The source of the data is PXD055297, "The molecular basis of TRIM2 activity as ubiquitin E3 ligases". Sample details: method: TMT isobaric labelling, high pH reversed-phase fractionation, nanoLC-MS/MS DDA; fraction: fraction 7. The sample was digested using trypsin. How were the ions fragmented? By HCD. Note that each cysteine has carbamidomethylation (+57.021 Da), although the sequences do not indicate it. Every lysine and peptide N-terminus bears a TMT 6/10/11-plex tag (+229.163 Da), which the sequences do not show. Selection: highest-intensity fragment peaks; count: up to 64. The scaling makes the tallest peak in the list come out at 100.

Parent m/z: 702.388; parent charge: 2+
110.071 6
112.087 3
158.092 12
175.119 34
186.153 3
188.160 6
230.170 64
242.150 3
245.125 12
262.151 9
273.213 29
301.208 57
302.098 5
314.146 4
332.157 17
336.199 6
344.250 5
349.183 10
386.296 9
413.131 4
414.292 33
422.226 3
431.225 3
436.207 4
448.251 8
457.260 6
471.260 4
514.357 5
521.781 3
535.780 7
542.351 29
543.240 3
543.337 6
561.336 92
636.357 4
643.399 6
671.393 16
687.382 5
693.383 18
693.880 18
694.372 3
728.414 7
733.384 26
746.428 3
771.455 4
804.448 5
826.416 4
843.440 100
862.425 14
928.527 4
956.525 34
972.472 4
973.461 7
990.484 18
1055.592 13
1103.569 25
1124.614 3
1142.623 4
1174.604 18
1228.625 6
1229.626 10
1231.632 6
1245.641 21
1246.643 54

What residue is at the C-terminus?
Arginine, written R.

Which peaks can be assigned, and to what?
y1 = 175.12, y2 = 262.15, y3 = 349.18, y4 = 448.25, y5 = 561.34, y7 = 733.38, y8 = 862.43, y9 = 990.48, y10 = 1103.57, b1 = 301.21, b2 = 414.29, b3 = 542.35, b4 = 671.39, b5 = 728.41, b6 = 843.44, b7 = 956.53, b8 = 1055.59, b9 = 1142.62, y1-NH3 = 158.09, y2-NH3 = 245.13, y3-NH3 = 332.16, y4-NH3 = 431.23, y9-H2O = 972.47, y9-NH3 = 973.46, b6-NH3 = 826.42, b9-H2O = 1124.61, a1 = 273.21, a2 = 386.30, a3 = 514.36, a4 = 643.40, a7 = 928.53, p-H2O++ = 693.38, p-NH3++ = 693.88, int LQ = 242.15, int EGD = 302.10, imm. R-NH3 = 112.09, intact tag = 230.17

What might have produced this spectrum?
- ALQEGDLVSSR, probability 0.99

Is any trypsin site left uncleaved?
No.

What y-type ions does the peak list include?
y1, y2, y3, y4, y5, y7, y8, y9 and y10.

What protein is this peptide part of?
Exocyst complex component 1 (Exoc1, Q8R3S6, Mus musculus), residues 289 to 299.